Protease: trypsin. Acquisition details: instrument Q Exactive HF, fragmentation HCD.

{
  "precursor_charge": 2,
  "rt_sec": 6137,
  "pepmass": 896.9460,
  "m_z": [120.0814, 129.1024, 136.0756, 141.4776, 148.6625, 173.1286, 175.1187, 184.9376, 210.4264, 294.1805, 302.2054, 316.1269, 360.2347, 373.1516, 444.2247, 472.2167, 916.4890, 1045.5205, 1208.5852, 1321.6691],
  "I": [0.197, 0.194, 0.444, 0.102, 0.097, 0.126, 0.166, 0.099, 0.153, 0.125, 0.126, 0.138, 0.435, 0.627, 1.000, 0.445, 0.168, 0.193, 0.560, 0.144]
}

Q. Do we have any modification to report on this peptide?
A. Yes, list cyclisation to pyroglutamate on the N-terminus.

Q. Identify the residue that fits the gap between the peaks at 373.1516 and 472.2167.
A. The peaks are 99.0651 apart, matching valine (V) with residue mass 99.0684.

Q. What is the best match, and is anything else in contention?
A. (pyro)-QFGGVIYEALEQDGKR (high, 99%)

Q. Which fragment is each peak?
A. 120.08 Imm-F, 136.08 Imm-Y, 175.12 y1, 316.13 b3, 360.23 y3, 373.15 b4, 444.22 a5, 472.22 b5, 916.49 y8, 1045.52 y9, 1208.59 y10, 1321.67 y11

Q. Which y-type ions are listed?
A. y1, y3, y8, y9, y10 and y11.

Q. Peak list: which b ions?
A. b3, b4 and b5.

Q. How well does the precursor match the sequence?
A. Computed m/z 896.9469, giving -1.0 ppm error.